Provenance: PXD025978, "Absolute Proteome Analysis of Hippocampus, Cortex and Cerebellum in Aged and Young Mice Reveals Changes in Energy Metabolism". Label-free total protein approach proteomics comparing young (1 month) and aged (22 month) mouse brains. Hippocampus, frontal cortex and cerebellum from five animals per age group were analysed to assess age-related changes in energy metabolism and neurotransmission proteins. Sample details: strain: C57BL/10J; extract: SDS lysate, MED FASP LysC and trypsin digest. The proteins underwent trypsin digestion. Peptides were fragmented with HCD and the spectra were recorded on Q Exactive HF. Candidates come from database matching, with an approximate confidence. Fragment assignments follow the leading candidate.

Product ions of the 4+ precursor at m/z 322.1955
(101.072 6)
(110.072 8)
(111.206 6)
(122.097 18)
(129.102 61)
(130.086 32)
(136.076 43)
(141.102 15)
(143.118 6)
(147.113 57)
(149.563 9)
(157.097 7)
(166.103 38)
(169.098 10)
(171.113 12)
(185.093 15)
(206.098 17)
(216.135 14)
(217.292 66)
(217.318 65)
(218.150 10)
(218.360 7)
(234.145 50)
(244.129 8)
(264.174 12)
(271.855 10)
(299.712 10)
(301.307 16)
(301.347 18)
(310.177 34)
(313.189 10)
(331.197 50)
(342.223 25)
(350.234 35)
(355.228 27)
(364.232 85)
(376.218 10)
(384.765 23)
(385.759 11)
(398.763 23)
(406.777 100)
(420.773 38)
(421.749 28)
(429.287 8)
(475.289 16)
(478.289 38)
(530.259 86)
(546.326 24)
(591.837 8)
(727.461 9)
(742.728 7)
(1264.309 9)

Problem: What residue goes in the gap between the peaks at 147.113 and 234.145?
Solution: Peak-to-peak difference 87.032; matches serine (S), residue mass 87.032.

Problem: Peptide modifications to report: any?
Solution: No, none.

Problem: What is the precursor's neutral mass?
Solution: 1284.753 Da, i.e. (m/z − 1.00728) × 4.

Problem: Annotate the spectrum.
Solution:
* 129.102 = y1-H2O+
* 130.086 = y1-NH3+
* 147.113 = y1+
* 157.097 = y3-H2O++
* 166.103 = y3++
* 216.135 = y2-H2O+
* 234.145 = y2+
* 264.174 = b4++
* 313.189 = y3-H2O+
* 331.197 = y3+
* 355.228 = b6-H2O++
* 364.232 = b6++
* 420.773 = b7++
* 478.289 = b8++
* 727.461 = b6+

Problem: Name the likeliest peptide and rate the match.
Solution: LTRRVTLDPSK
ID confidence: 99%

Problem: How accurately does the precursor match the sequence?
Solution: The expected m/z is 322.1951, making the error +1.2 ppm.

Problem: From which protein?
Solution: Isoform 2 of MAP/microtubule affinity-regulating kinase 4 (Mark4, Q8CIP4-2), residues 623 to 633.